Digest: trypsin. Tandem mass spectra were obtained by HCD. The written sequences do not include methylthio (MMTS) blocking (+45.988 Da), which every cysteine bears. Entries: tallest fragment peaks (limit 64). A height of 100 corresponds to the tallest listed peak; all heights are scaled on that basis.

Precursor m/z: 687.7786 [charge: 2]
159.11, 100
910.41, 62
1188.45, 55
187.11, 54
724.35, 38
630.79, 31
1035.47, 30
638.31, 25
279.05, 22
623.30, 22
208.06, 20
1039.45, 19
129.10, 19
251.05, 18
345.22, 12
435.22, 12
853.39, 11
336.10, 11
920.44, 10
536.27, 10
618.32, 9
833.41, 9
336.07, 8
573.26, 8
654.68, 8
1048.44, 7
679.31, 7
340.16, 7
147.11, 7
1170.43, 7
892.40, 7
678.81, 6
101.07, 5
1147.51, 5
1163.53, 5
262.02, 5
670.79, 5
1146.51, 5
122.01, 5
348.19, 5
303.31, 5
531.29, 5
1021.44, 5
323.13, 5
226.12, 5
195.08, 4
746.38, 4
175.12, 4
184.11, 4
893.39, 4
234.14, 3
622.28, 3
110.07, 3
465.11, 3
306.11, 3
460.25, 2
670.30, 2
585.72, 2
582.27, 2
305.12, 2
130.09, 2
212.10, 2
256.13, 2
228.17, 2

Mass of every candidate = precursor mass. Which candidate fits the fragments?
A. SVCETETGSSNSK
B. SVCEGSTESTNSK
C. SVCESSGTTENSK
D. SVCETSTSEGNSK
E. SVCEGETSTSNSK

Select E (SVCEGETSTSNSK).

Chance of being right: 0.99
Labelled peaks:
- y1-H2O, 129.10
- y1-NH3, 130.09
- y1, 147.11
- a2, 159.11
- b2, 187.11
- y2, 234.14
- internal-CE-CO, 251.05
- internal-CE, 279.05
- internal-CEG, 336.07
- b3, 336.10
- y3, 348.19
- y4, 435.22
- internal-CEGE, 465.11
- y5, 536.27
- y11-H2O 2+, 585.72
- y6, 623.30
- y7, 724.35
- y8, 853.39
- y9-H2O, 892.40
- y9-NH3, 893.39
- y9, 910.41
- y10-H2O, 1021.44
- y10, 1039.45
- y11-H2O, 1170.43
- y11, 1188.45